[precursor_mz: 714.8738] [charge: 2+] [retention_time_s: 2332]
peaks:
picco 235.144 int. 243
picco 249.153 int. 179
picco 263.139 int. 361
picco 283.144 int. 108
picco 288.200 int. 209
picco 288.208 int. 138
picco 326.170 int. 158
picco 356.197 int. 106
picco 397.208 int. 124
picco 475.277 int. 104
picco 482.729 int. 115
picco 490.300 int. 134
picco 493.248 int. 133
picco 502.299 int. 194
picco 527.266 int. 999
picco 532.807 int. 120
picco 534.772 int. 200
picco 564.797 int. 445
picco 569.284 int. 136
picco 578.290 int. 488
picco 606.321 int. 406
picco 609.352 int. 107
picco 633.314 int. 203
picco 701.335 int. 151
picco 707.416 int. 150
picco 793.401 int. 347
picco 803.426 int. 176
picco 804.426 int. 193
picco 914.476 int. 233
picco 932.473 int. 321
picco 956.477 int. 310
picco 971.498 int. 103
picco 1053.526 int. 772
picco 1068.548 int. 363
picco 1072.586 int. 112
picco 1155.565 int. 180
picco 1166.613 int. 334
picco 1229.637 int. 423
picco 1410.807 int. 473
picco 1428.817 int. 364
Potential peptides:
1. YVIPYDSTPFVK [fairly confident]
Calculated mass: 1427.7337 Da; Share of listed intensity explained: 35%; Cleavages seen: 5 of 11; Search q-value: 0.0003; Species: Caulobacter vibrioides; Precursor neutral mass: 1427.733 Da; Residues whose order the peaks leave open: Y1-V2, D6-T8, P9-K12
Ions assigned: y4 at 490.300, y7 at 793.401, y7(2+) at 397.208, y8 at 956.477, y9 at 1053.526, y9(2+) at 527.266, y10 at 1166.613, b2 at 263.139, a2 at 235.144

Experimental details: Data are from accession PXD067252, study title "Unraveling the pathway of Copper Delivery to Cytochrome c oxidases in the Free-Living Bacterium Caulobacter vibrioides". Sample from Caulobacter vibrioides NA1000. Conditions of this sample: strain: NA1000; material: whole cells. Digested with trypsin. Measurements were performed with timsTOF Pro as the instrument.